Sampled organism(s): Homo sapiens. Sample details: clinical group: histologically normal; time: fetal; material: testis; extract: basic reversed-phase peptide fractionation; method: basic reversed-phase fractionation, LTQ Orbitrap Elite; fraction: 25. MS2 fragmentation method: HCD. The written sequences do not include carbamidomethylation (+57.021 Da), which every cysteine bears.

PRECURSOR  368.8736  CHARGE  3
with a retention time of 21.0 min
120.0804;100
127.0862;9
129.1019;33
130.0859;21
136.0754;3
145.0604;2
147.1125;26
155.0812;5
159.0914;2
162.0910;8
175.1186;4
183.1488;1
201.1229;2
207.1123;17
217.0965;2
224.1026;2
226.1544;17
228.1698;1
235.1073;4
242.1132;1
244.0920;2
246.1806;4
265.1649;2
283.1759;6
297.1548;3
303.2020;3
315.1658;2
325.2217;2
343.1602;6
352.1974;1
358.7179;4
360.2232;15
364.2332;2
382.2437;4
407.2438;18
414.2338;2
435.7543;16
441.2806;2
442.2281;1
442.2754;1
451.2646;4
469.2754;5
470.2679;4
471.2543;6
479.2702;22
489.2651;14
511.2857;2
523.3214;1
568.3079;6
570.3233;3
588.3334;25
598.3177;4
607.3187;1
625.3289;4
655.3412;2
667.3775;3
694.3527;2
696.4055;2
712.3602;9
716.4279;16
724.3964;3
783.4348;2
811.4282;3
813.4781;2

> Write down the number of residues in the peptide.
Residues: 11.

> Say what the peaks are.
147.1125 = y1 | 246.1806 = y2 | 303.2020 = y3 | 360.2232 = y4 | 489.2651 = y5 | 588.3334 = y6 | 716.4279 = y7 | 358.7179 = y7 2+ | 813.4781 = y8 | 407.2438 = y8 2+ | 435.7543 = y9 2+ | 479.2702 = y10 2+ | 235.1073 = b2 | 129.1019 = y1-H2O | 130.0859 = y1-NH3 | 228.1698 = y2-H2O | 471.2543 = y5-H2O | 570.3233 = y6-H2O | 470.2679 = y10-H2O 2+ | 217.0965 = b2-H2O | 207.1123 = a2 | 127.0862 = int(GP-CO) | 145.0604 = int(SG) | 155.0812 = int(GP) | 224.1026 = int(SGP-H2O) | 226.1544 = int(PK) | 242.1132 = int(SGP) | 244.0920 = int(EGG) | 283.1759 = int(GPK) | 325.2217 = int(PKV) | 343.1602 = int(VEGG) | 382.2437 = int(GPKV) | 414.2338 = int(KVEG) | 511.2857 = int(PKVEG) | 568.3079 = int(PKVEGG) | 120.0804 = imm F

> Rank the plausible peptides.
#1 FSGPKVEGGVK | 0.99

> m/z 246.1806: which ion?
The signal at m/z 246.1806 corresponds to y2, namely the last 2 residues (VK), charge 1+.